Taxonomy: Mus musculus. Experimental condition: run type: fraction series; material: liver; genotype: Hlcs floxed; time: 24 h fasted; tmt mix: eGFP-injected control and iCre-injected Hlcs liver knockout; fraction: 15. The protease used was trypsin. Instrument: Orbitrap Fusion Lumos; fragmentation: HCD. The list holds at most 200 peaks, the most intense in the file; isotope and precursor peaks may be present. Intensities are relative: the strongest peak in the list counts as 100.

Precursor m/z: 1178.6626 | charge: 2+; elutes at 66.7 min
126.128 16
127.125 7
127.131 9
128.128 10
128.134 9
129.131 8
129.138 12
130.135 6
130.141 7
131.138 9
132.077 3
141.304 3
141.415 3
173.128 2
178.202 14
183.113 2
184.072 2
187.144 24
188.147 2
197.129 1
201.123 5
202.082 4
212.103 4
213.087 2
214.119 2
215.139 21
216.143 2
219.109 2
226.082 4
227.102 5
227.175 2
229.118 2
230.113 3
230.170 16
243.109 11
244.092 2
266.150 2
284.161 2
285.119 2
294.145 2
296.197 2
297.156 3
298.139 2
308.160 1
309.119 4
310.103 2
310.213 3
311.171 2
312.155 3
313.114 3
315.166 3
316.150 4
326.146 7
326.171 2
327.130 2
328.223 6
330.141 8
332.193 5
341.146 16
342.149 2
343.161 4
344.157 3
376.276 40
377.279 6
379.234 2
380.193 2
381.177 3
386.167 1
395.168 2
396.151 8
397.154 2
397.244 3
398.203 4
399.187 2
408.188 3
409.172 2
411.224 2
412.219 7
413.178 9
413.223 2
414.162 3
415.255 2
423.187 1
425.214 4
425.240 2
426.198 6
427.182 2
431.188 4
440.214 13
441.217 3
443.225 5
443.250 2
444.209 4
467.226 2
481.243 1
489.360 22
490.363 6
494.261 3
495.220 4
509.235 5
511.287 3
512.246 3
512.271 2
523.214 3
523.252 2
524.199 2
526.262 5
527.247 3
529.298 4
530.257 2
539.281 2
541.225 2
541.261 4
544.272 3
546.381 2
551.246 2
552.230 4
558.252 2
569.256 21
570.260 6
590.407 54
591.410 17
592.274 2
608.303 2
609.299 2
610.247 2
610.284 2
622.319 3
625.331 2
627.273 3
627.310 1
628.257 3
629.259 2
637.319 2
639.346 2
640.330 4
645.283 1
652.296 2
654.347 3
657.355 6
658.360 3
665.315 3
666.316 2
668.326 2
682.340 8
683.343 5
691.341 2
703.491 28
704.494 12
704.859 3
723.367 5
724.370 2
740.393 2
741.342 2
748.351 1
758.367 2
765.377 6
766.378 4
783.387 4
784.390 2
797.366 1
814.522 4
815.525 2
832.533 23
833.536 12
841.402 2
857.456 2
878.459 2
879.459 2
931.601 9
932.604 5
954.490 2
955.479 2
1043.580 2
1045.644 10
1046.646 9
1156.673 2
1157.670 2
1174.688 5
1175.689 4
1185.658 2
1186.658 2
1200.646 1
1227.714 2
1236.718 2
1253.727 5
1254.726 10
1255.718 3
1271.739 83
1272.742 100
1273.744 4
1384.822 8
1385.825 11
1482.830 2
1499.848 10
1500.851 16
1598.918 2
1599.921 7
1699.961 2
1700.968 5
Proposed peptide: TILSNQTVDIPENVEITLK(+229.16)
Probability correct: 99%
Calculated monoisotopic mass: 2355.3100 Da; Precursor error: +0.3 ppm; Intensity explained: 75%; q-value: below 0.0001
Peak identities:
y9 13C	1272.742
y9	1271.739
y3	590.407
y1	376.276
y4	703.491
a2	187.144
y5	832.533
y2	489.360
b2	215.139
internal PENVE	569.256
y3 13C	591.410
internal PEN	341.146
y11 13C	1500.851
tag ion	230.170
reporter ion	126.128
internal PENV	440.214
y4 13C	704.494
reporter ion	129.138
y5 13C	833.536
internal NQ	243.109
y10 13C	1385.825
y11	1499.848
y7	1045.644
reporter ion	128.128
y7 13C	1046.646
reporter ion	127.131
reporter ion	128.134
y6	931.601
reporter ion	131.138
internal PENVEI	682.340
y10	1384.822
reporter ion	129.131
internal SNQ	330.141
reporter ion	130.141
internal NQT-H2O	326.146
reporter ion	127.125
b3	328.223
reporter ion	130.135
y1 13C	377.279
y2 13C	490.363
internal PENVE 13C	570.260
b6	657.355
internal LS	201.123
y6 13C	932.604
y9-H2O	1253.727
internal PE	227.102
internal PENVEI 13C	683.343
internal LSNQ	443.225
y8	1174.688
y5-H2O	814.522
b6-NH3	640.330
internal SNQT	431.188
internal SN	202.082
internal QTVD	444.209
internal ENV	343.161
internal QT-H2O	212.103
internal EN-H2O	226.082
y9 13C2	1273.744
internal TVD	316.150
y8 13C	1175.689
b5	529.298
b5-H2O	511.287
internal QT	230.113
b4-H2O	397.244
internal NQT	344.157
b3-H2O	310.213
internal LSN-H2O	297.156
internal PENV 13C	441.217
b6 13C	658.360
internal LSN	315.166
b2 13C	216.143
internal PEN 13C	342.149
y12	1598.918
b6-H2O	639.346
internal DI	229.118
y5-H2O 13C	815.525
b7-H2O	740.393
internal VDIP	425.240
b4	415.255
internal SN-H2O	184.072
internal VEIT	443.250
b5-NH3	512.271
internal LS-CO	173.128
internal IL	227.175
internal DIP	326.171
a2 13C	188.147
y11-NH3	1482.830
y13	1699.961
internal EN	244.092
internal NV	214.119
internal TVD-H2O	298.139
y8-NH3	1157.670
internal LS-H2O	183.113
b9-NH3	955.479
b9-H2O	954.490
y8-H2O	1156.673
b2-H2O	197.129